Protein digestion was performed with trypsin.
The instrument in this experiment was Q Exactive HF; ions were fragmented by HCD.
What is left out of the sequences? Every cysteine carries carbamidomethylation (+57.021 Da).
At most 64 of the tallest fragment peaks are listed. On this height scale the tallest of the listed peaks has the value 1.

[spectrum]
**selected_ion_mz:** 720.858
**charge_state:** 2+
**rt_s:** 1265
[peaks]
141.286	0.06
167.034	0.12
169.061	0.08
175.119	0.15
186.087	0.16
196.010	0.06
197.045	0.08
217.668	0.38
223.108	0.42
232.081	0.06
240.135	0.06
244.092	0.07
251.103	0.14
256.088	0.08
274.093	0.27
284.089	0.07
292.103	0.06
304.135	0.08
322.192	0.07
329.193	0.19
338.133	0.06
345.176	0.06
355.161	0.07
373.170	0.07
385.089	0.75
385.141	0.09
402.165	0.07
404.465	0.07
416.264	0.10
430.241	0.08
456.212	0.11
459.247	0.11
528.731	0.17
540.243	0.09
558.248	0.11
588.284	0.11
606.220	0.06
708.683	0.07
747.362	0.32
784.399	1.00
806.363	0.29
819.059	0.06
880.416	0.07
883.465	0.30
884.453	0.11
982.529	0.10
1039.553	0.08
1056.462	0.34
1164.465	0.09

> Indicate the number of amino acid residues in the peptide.
The peptide is 14 residues long.

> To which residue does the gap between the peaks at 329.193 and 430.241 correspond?
The two peaks differ by 101.048; this matches threonine (T), residue mass 101.048.

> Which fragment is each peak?
175.119	y1
329.193	y3
430.241	y4
784.399	y7
883.465	y8
982.529	y9
1039.553	y10
186.087	b2
402.165	b4
558.248	b6
169.061	b2-NH3
284.089	b3-NH3
540.243	b6-H2O
355.161	int. PQE
373.170	int. DTGV
456.212	int. PQET

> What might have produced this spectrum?
  GQDTGVVPQETPGR - very high

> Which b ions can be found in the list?
b2, b4 and b6.

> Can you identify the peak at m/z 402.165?
m/z 402.165: b4, the first 4 residues (GQDT), charge 1+.

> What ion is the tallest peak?
Peak at m/z 784.399, assigned y7: the last 7 residues (PQETPGR), charge 1+.